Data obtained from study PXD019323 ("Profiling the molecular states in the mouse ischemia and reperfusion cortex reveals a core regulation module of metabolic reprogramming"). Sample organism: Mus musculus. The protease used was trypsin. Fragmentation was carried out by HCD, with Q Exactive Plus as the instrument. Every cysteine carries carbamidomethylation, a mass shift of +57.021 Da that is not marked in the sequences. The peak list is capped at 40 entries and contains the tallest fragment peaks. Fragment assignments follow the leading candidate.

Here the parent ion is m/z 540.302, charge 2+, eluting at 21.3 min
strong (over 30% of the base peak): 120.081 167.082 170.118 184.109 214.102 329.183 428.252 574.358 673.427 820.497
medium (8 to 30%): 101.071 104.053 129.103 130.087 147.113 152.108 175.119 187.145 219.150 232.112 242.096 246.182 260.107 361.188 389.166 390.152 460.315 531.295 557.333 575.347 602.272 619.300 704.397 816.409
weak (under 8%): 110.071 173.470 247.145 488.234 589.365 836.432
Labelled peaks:
  147.11 y1+ +K
  246.18 y2+ +V
  460.32 y3+ +K(+86.04)
  574.36 y4+ +N
  673.43 y5+ +V
  820.50 y6+ +F
  260.11 b2+ +QM
  129.10 y1-H2O+
  130.09 y1-NH3+
  557.33 y4-NH3+
  242.10 b2-H2O+
  389.17 b3-H2O+
  390.15 b3-NH3+
  488.23 b4-H2O+
  602.27 b5-H2O+
  816.41 b6-H2O+
  101.07 a1+
  232.11 a2+
  531.30 precursor-H2O++
  219.15 internal-FV-CO
  247.15 internal-FV
  329.18 internal-NK(+86.04)
  361.19 internal-FVN
  428.25 internal-VNK(+86.04)
  104.05 imm M
  120.08 imm F
Putative peptide: QMFVNK(+86.04)VK
Confidence in the match: fairly high, 90%
Mods: hydroxyisobutyrylation on K6 | Backbone bonds with an ion: 6 of 7 | Taxon: Mus musculus | Observed mass: 1078.589 Da